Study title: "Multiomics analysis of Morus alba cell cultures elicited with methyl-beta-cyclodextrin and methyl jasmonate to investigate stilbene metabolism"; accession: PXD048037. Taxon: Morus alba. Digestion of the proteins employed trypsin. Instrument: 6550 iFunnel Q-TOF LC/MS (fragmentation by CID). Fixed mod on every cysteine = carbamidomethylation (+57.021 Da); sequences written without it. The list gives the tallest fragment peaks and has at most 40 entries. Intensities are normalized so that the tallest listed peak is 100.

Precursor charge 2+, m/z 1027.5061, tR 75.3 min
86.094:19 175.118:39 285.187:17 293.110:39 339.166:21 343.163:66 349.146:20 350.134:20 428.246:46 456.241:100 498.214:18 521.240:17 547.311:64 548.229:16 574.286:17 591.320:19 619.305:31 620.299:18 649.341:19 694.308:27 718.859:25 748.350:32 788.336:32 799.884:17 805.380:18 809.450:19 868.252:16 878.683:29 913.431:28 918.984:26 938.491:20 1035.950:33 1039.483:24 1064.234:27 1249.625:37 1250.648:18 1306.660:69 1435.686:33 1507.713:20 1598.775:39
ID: VENLYEGPLDDVYSTAIR
Probability correct: 90%
Formula: C91H140N22O32
Theoretical neutral mass: 2053.0004 Da
Error: -1.3 ppm
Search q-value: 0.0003
Source protein: Elongation factor 2 (L484_016271, W9R0F3)
Protein positions: 389-406
Observed mass: 2052.998 Da
Stretches of unproven order: V1-N3, P8-D11, V12-Y13, S14-I17
Peak assignments:
86.094: imm. L/I
175.118: y1
293.110: int(YE)
343.163: b3
350.134: int(YEG)
428.246: a4
456.241: b4
547.311: y5
619.305: b5
748.350: b6
788.336: b7-NH3
799.884: y14++
805.380: b7
809.450: y7
1249.625: y11
1306.660: y12
1435.686: y13
1507.713: b13
1598.775: y14